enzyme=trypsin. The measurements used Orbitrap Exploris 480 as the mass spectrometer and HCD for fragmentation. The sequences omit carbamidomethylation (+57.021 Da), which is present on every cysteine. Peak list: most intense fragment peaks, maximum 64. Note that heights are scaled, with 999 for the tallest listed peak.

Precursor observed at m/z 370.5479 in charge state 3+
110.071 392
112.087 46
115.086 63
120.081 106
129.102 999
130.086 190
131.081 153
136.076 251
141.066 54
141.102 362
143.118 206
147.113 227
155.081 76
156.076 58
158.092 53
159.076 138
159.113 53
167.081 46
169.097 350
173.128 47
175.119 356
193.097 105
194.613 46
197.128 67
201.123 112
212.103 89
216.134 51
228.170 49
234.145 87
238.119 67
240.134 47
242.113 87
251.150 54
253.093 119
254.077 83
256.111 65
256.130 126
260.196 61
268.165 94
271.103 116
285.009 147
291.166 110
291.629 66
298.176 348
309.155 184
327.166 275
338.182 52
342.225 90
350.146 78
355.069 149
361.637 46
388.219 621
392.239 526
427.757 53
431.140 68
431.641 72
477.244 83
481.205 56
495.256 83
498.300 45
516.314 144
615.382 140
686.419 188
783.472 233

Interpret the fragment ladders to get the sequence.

At charge 3+, a precursor m/z of 370.5479 gives a neutral mass of 1108.622 Da.

y series, read from the C-terminus, starting from water plus a proton (19.018):
y1 147.113: +128.095 = K
y2 234.145: +87.032 = S
y3 291.166: +57.021 = G
y4 388.219: +97.053 = P
y5 516.314: +128.095 = K
y6 615.382: +99.068 = V
y7 686.419: +71.037 = A
y8 783.472: +97.053 = P
Gap from the last y ion to MH+: 326.16 = a gap, left open

b ions, from the N-terminus, starting at a proton (1.007):
b2 169.097: +168.090 = tentatively A + P, order unknown
b3 256.130: +87.033 = S
b4 327.166: +71.036 = A
b6 495.256: +168.090 = tentatively A + P, order unknown

What the steps support is {168.090}SAPAVKPGSK; they leave the rest open.

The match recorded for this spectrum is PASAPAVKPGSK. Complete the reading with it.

PA accounts for the 168.090 gap (calc. 168.090).
Peptide mass: 1108.624 Da (calculated).

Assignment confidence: almost certain, 99%
Assignments: 147.11 y1, 234.15 y2, 291.17 y3, 388.22 y4, 194.61 y4++, 516.31 y5, 615.38 y6, 686.42 y7, 783.47 y8, 392.24 y8++, 427.76 y9++, 169.10 b2, 256.13 b3, 327.17 b4, 495.26 b6, 129.10 y1-H2O, 130.09 y1-NH3, 216.13 y2-H2O, 498.30 y5-H2O, 238.12 b3-H2O, 309.16 b4-H2O, 477.24 b6-H2O, 141.10 a2, 131.08 int(AS-CO), 141.07 int(AS-H2O), 155.08 int(PG), 159.08 int(AS), 228.17 int(VK), 240.13 int(APA), 242.11 int(PGS), 268.17 int(PAV)